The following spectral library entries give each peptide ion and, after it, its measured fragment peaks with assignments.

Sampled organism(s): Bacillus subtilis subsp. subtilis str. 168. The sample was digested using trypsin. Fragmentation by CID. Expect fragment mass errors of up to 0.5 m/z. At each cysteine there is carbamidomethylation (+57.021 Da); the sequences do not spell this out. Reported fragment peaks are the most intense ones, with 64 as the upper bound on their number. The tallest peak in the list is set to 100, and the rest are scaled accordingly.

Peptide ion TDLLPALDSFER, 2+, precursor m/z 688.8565
934.53(100)(y8) 330.10(19)(b3) 443.20(16)(b4) 935.61(13)(y8 iso1)
671.36(8) 415.22(6)(a4) 918.74(5) 653.22(5)(y5)
467.84(5)(y8^2+) 670.37(5) 1047.60(4)(y9) 724.33(4)(b7)
940.77(4) 612.75(4) 425.23(3)(b4-H2O) 679.72(3)(precursor-H2O^2+)
524.47(3)(y9^2+) 657.99(3) 794.38(3) 838.97(3)
644.19(3) 397.28(2) 837.51(2)(y7) 622.45(2)
766.46(2)(y6) 750.48(2) 538.18(2) 672.53(2)
909.27(2) 661.56(2) 876.02(2) 959.27(2)
602.85(2) 659.06(2) 660.09(2) 754.86(2)
627.86(2) 850.62(2) 676.76(2) 867.89(2)
819.71(2) 611.26(2) 539.16(2) 762.52(2)
638.44(2) 613.47(2) 557.36(1) 635.20(1)
476.31(1) 831.43(1) 1160.74(1) 216.90(1)
580.92(1) 911.53(1) 829.88(1) 541.36(1)
795.31(1) 966.70(1) 342.19(1) 706.18(1)
803.85(1) 347.22(1) 645.56(1) 547.38(1)
Assignment confidence: 99%